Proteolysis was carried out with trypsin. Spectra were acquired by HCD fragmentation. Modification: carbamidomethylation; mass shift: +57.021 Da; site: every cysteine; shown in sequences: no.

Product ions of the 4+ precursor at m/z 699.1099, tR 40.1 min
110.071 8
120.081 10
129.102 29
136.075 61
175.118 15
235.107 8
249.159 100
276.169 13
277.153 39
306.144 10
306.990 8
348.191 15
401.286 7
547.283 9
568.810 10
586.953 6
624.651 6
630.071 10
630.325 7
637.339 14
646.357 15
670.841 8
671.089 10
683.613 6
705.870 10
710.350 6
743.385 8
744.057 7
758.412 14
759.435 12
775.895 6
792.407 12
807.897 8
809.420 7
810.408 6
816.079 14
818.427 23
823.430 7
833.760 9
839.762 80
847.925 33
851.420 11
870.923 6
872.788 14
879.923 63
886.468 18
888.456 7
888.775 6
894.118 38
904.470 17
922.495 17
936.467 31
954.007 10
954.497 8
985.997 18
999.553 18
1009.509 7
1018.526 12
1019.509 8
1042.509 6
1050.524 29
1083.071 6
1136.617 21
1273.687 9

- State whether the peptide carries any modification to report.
  Yes, the following: oxidation on M13.

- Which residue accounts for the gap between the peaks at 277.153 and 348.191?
  Taking the difference yields 71.038, in agreement with alanine (A), residue mass 71.037.

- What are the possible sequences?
  1. IYAAFKEVLGSGM(+15.99)HHHLQNNELLR (99%)

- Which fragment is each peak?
  imm(H) (110.071) | imm(F) (120.081) | imm(Y) (136.075) | y1 (175.118) | int. YA (235.107) | a2 (249.159) | int. FK (276.169) | b2 (277.153) | int. YAA (306.144) | b3 (348.191) | y3 (401.286) | y9^2 (568.810) | y15^3 (586.953) | y16^3 (624.651) | y22^4 (630.071) | y22^4+i (630.325) | y10^2 (637.339) | y23^4 (670.841) | y23^4+i (671.089) | y11^2 (705.870) | y19^3 (743.385) | y6 (758.412) | y13-64^2 (775.895) | y20^3 (792.407) | y13^2 (807.897) | y21^3 (816.079) | b7 (823.430) | y22^3 (839.762) | y15-64^2 (847.925) | y14^2 (851.420) | y15-18^2 (870.923) | y15^2 (879.923) | y7 (886.468) | y23^3 (894.118) | y16-64^2 (904.470) | b8 (922.495) | y16^2 (936.467) | y17-64^2 (954.007) | b17^2 (954.497) | y17^2 (985.997) | y8 (999.553) | b18-18^2 (1009.509) | b18^2 (1018.526) | y18^2 (1050.524) | y9 (1136.617) | y10 (1273.687)